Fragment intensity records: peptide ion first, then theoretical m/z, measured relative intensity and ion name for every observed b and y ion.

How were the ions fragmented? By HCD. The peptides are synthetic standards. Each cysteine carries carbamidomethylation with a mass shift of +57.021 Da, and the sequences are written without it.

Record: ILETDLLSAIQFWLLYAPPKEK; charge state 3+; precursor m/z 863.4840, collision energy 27
<pre>
147.113 (0.04) y1
227.175 (0.48) b2
356.218 (0.14) b3
457.266 (0.04) b4
501.303 (0.05) y4
572.293 (0.18) b5
598.356 (1.00) y5
669.393 (0.29) y6
685.377 (0.12) b6
696.390 (0.03) y11^2+
760.419 (0.08) y12^2+
798.461 (0.06) b7
816.961 (0.06) y13^2+
832.456 (0.34) y7
852.480 (0.09) y14^2+
895.996 (0.36) y15^2+
945.540 (0.25) y8
952.538 (0.39) y16^2+
956.530 (0.04) b9
1009.080 (0.13) y17^2+
1058.625 (0.16) y9
1066.593 (0.17) y18^2+
1069.614 (0.03) b10
1117.117 (0.29) y19^2+
1181.638 (0.47) y20^2+
1238.180 (0.07) y21^2+
1244.704 (0.20) y10
1344.741 (0.03) b12
1391.772 (0.18) y11
1519.831 (0.17) y12
1632.915 (0.06) y13
1703.952 (0.05) y14
1790.984 (0.08) y15
</pre>

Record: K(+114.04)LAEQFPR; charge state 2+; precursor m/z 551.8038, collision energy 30
<pre>
175.119 (0.03) y1
272.172 (0.15) y2
356.229 (0.12) b2
419.240 (0.09) y3
427.266 (0.10) b3
547.299 (0.13) y4
556.309 (0.02) b4
676.341 (0.23) y5
684.367 (0.02) b5
747.378 (1.00) y6
831.436 (0.04) b6
860.462 (0.26) y7
</pre>

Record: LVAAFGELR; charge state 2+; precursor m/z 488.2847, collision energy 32
<pre>
175.119 (0.07) y1
213.160 (0.27) b2
284.197 (0.10) b3
288.203 (0.10) y2
311.171 (0.02) y5^2+
355.234 (0.02) b4
474.267 (0.18) y4
621.336 (0.22) y5
692.373 (0.21) y6
763.410 (1.00) y7
862.478 (0.07) y8
</pre>

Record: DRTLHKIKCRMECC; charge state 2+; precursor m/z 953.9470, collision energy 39
<pre>
179.048 (0.62) y1
272.135 (0.50) b2
339.079 (0.52) y2
373.183 (0.23) b3
486.267 (0.21) b4
623.326 (0.44) b5
642.788 (0.18) y9^2+
654.870 (0.17) b10^2+
711.317 (0.27) y10^2+
751.421 (0.64) b6
755.263 (0.27) y5
784.911 (0.38) b12^2+
864.505 (0.24) b7
896.434 (0.92) y13^2+
915.294 (0.41) y6
992.600 (0.24) b8
1043.389 (0.70) y7
1156.473 (1.00) y8
1284.568 (0.79) y9
1421.627 (0.32) y10
1534.711 (0.15) y11
1635.759 (0.20) y12
</pre>

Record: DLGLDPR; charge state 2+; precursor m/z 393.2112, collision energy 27
<pre>
175.119 (0.03) y1
229.118 (0.13) b2
272.172 (1.00) y2
286.140 (0.08) b3
387.199 (0.02) y3
399.224 (0.01) b4
500.283 (0.02) y4
557.304 (0.39) y5
</pre>

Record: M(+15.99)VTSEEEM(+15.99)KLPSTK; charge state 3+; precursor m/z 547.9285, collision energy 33
<pre>
147.113 (0.40) y1
247.111 (0.26) b2
248.160 (0.14) y2
335.193 (0.14) y3
348.159 (0.07) b3
410.733 (0.14) y7^2+
432.245 (1.00) y4
475.255 (0.06) y8^2+
539.776 (0.39) y9^2+
545.329 (0.27) y5
604.297 (0.14) y10^2+
647.813 (0.27) y11^2+
673.424 (0.12) y6
698.337 (0.77) y12^2+
747.871 (0.11) y13^2+
949.502 (0.08) y8
1078.545 (0.05) y9
</pre>

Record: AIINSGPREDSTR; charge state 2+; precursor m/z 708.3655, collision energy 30
<pre>
175.119 (0.30) y1
185.128 (0.24) b2
276.167 (0.04) y2
298.213 (0.09) b3
363.199 (1.00) y3
412.255 (0.02) b4
430.715 (0.04) y7^2+
459.225 (0.06) y8^2+
478.226 (0.15) y4
499.287 (0.02) b5
502.741 (0.07) y9^2+
559.763 (0.06) y10^2+
607.268 (0.05) y5
616.305 (0.10) y11^2+
672.847 (0.02) y12^2+
809.463 (0.03) b8
917.444 (0.02) y8
938.505 (0.06) b9
1053.532 (0.65) b10
1118.518 (0.02) y10
1140.564 (0.04) b11
1241.612 (0.10) b12
</pre>

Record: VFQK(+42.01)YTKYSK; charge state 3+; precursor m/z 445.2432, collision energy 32
<pre>
147.113 (0.38) y1
199.108 (0.05) y3^2+
234.145 (0.66) y2
247.144 (0.18) b2
313.679 (0.01) y5^2+
375.203 (0.09) b3
395.211 (0.09) y6^2+
397.208 (0.61) y3
480.263 (0.44) y7^2+
525.303 (0.32) y4
544.293 (0.35) y8^2+
617.827 (0.82) y9^2+
626.351 (0.64) y5
708.372 (0.07) b5
789.414 (1.00) y6
809.419 (0.01) b6
959.520 (0.93) y7
1087.578 (0.03) y8
</pre>

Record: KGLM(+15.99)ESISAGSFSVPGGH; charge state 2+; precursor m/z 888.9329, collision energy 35
<pre>
156.077 (0.33) y1
213.098 (0.16) y2
270.120 (0.12) y3
299.208 (0.01) b3
367.172 (1.00) y4
466.241 (0.03) y5
575.286 (0.02) b5
662.318 (0.02) b6
775.402 (0.02) b7
862.434 (0.02) b8
915.432 (0.01) y10
933.471 (0.02) b9
990.492 (0.01) b10
1002.464 (0.02) y11
1077.525 (0.02) b11
1311.625 (0.02) b13
1410.693 (0.02) b14
</pre>

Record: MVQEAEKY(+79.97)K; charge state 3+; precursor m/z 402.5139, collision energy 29
<pre>
147.113 (0.09) y1
231.116 (0.15) b2
259.622 (0.03) y3^2+
324.144 (0.04) y4^2+
359.175 (0.04) b3
359.662 (0.26) y5^2+
390.142 (0.57) y2
424.184 (0.13) y6^2+
488.217 (0.29) b4
518.237 (0.53) y3
537.747 (1.00) y8^2+
647.280 (0.23) y4
718.317 (0.70) y5
847.360 (0.70) y6
975.418 (0.02) y7
</pre>

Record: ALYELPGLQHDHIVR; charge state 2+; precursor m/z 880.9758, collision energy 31
<pre>
175.119 (0.05) y1
185.128 (0.07) b2
274.187 (0.02) y2
348.192 (0.15) b3
387.271 (0.02) y3
477.234 (0.20) b4
509.283 (0.01) y8^2+
524.330 (0.22) y4
537.794 (0.04) y9^2+
586.320 (0.47) y10^2+
590.318 (0.02) b5
639.357 (0.04) y5
642.862 (0.10) y11^2+
707.383 (0.02) y12^2+
776.416 (0.08) y6
788.915 (0.05) y13^2+
904.475 (0.08) y7
1017.559 (0.03) y8
1074.580 (0.09) y9
1171.633 (1.00) y10
1237.621 (0.01) b11
1284.717 (0.09) y11
1413.760 (0.03) y12
1576.823 (0.02) y13
</pre>